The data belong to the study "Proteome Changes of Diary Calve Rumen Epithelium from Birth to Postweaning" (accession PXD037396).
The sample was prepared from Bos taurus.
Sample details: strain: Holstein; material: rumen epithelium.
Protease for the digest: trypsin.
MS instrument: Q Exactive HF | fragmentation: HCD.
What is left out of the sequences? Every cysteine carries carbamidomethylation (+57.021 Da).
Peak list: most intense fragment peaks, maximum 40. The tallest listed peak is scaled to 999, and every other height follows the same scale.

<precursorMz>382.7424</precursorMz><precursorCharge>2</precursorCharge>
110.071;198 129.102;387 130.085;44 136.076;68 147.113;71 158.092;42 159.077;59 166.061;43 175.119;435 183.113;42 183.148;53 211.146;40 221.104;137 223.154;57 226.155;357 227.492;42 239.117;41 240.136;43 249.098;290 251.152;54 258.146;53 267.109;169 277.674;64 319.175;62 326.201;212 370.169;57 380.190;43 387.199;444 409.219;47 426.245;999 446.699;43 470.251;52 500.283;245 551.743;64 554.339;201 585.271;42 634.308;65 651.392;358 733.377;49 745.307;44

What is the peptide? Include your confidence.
{"IPKPGPR": 0.98}

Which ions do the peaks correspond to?
175.119 (y1 +R), 426.245 (y4 +PGP), 554.339 (y5 +K), 277.674 (y5(2+)), 651.392 (y6 +P), 326.201 (y6(2+)), 211.146 (b2 +IP), 158.092 (y1-NH3), 409.219 (y4-NH3), 183.148 (a2), 226.155 (PK internal)

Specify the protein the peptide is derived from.
NADH dehydrogenase [ubiquinone] flavoprotein 2, mitochondrial (NDUFV2, P04394), residues 213 to 219 (other genes whose proteins hold it: 1).